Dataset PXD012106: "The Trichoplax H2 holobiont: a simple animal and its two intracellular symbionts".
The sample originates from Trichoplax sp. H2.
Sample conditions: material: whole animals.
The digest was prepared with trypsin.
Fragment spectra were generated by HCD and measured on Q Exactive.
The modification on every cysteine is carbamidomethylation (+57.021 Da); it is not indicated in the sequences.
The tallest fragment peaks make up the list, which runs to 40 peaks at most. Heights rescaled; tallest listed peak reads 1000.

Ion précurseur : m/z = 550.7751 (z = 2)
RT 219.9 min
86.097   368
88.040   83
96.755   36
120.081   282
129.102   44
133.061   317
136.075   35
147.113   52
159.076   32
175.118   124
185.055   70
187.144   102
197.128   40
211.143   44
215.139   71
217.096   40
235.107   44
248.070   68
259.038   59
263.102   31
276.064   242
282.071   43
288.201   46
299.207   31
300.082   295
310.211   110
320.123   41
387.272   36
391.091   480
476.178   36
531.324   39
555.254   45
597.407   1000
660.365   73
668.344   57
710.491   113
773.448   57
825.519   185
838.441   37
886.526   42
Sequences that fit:
* FDGILGMGYK | firm, 99%
Mods: none
Formula: C51H77N11O14S
Calculated monoisotopic mass: 1099.5372 Da
Mass error: -1.4 ppm
Matched intensity: 23%
Backbone bonds with an ion: 5 of 9
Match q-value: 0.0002
From protein: Peptidase A1 domain-containing protein (TRIADDRAFT_36922, B3RK44)
Location: 171-180
Assigned peaks: immonium L/I 86.097; immonium F 120.081; immonium D 88.040; y6 668.344; y1 147.113; y5 555.254; a2 235.107; y1-H2O 129.102; b3 320.123; y8 838.441; immonium Y 136.075; b2 263.102
Probable second peptide in the scan: DCDIPIVIR [z=2] - y1 175.118; b2 276.064; y2 288.201; y3 387.272; b3 391.091; y5 597.407; y6 710.491; y7 825.519